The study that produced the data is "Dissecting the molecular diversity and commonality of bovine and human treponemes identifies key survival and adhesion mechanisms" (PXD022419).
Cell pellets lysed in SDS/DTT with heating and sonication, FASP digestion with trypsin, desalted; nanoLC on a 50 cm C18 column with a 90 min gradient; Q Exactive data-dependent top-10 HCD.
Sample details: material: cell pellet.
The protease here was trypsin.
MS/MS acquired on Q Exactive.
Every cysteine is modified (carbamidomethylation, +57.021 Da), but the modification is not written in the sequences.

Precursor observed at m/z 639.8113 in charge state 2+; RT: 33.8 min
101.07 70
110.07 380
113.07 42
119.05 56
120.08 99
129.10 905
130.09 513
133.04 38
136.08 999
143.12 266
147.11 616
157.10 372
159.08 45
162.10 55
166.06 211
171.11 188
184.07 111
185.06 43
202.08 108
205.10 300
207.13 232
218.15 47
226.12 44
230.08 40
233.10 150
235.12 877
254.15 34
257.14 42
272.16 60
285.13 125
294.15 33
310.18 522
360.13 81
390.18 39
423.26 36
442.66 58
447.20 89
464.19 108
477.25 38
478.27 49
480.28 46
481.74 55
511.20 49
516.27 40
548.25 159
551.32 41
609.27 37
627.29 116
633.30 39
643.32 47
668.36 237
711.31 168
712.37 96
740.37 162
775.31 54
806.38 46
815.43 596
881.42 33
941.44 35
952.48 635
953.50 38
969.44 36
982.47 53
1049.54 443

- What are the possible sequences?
  NDPHFSTGLYK
Assignment confidence: confident

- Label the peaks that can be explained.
  136.08 -> Imm-Y | 129.10 -> y1-H2O | 235.12 -> PH internal | 952.48 -> y8 | 147.11 -> y1 | 815.43 -> y7 | 310.18 -> y2 | 130.09 -> y1-NH3 | 1049.54 -> y9 | 110.07 -> Imm-H | 143.12 -> GL-CO internal | 668.36 -> y6 | 207.13 -> PH-CO internal | 171.11 -> GL internal | 285.13 -> HF internal | 627.29 -> PHFSTG internal | 202.08 -> a2 | 464.19 -> b4 | 120.08 -> Imm-F | 272.16 -> TGL internal | 480.28 -> y4 | 159.08 -> TG internal | 257.14 -> HF-CO internal | 230.08 -> b2 | 516.27 -> y9-H2O++ | 969.44 -> b9 | 423.26 -> y3 | 254.15 -> TGL-H2O internal

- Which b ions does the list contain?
  b2, b4 and b9.

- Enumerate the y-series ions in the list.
  y1, y2, y3, y4, y6, y7, y8 and y9.

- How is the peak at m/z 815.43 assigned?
  m/z 815.43, ion y7, the last 7 residues (FSTGLYK), charge 1+.